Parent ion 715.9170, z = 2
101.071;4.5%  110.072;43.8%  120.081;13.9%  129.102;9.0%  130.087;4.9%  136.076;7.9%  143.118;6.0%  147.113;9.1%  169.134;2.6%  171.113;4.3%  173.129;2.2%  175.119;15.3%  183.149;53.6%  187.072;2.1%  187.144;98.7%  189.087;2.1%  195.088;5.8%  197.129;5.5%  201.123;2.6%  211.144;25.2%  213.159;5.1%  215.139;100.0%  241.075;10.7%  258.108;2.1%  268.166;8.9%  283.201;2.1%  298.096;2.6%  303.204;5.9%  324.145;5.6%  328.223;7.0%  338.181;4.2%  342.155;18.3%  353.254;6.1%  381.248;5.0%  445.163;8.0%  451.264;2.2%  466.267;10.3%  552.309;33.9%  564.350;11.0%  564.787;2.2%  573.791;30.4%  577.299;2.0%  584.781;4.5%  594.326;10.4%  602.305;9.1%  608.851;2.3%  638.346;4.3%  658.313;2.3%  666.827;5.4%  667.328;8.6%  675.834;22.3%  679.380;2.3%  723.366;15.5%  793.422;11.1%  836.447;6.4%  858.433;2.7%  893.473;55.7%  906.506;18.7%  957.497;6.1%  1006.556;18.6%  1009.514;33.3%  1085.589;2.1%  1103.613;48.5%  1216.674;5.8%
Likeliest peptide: TLLPIGIEQYGVK
Probability: 99%
Modified residues: none
Molecular formula: C67H111N15O19
Monoisotopic mass: 1429.8181 Da
Mass error: +1.0 ppm
Matched intensity: 62%
Backbone bonds with an ion: 10 of 12
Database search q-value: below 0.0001
Measured neutral mass: 1429.819 Da
Annotated peaks: {"immonium Q": 101.071, "y1-18": 129.102, "y1-17": 130.087, "immonium Y": 136.076, "internal-IG-28": 143.118, "y1": 147.113, "internal-IG": 171.113, "internal-LP-28": 183.149, "a2": 187.144, "b2-18": 197.129, "internal-LP": 211.144, "b2": 215.139, "internal-EQ": 258.108, "internal-PIG": 268.166, "y3": 303.204, "b3": 328.223, "internal-LPIG": 381.248, "y4": 466.267, "y10(2+)": 552.309, "y5-17": 577.299, "y5": 594.326, "y11(2+)": 608.851, "y6": 723.366, "y7": 836.447, "y8": 893.473, "y9": 1006.556, "y10": 1103.613}

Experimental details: Digestion: trypsin. Instrument for these spectra: Q Exactive.